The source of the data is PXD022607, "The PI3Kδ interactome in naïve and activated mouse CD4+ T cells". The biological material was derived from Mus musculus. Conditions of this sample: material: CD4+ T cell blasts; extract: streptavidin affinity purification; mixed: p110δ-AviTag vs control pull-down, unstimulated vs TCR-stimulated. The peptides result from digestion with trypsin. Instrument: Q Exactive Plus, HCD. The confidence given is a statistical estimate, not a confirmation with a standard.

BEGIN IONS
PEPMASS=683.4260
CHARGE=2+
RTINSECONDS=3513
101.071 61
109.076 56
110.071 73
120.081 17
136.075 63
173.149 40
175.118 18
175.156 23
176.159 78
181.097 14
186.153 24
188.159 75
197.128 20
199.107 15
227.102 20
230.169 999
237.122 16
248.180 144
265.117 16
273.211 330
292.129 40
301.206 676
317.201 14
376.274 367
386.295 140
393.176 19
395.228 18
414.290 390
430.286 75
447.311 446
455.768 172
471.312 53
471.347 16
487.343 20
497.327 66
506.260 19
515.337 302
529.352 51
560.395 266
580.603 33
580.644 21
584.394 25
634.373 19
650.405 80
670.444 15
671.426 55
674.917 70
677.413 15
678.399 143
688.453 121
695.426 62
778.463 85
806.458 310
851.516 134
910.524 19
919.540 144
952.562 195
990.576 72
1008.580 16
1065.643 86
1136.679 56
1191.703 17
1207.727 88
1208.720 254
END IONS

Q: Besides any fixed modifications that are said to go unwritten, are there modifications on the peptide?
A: Yes. To be listed: a TMT 6/10/11-plex tag on the N-terminus and a TMT 6/10/11-plex tag on K8.

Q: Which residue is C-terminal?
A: Lysine [K].

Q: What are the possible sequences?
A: [TMT6plex]-AITYQIAK[TMT6plex]
ID confidence: 99%

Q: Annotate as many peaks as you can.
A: 230.169 is tag ion, 301.206 is b1, 447.311 is y2, 414.290 is b2, 376.274 is y1, 273.211 is a1, 806.458 is b5, 515.337 is b3, 560.395 is y3, 952.562 is y6, 919.540 is b6, 678.399 is b4, 386.295 is a2, 851.516 is y5, 688.453 is y4, 1065.643 is y7, 778.463 is a5, 650.405 is a4, 430.286 is y2-NH3, 990.576 is b7, 674.917 is prec-NH3++, 497.327 is b3-H2O, 136.075 is Imm-Y, 101.071 is Imm-Q, 671.426 is y4-NH3, 292.129 is int. YQ, 487.343 is a3, 506.260 is int. ITYQ, 393.176 is int. TYQ, 265.117 is int. TY, 237.122 is int. TY-CO, 670.444 is y4-H2O

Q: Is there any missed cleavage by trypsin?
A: No, none.

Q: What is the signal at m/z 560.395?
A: That peak, m/z 560.395, is y3: the last 3 residues (IAK), charge 1+.

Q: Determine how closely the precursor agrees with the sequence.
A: theoretical_mz=683.4289; error=-4.3 ppm.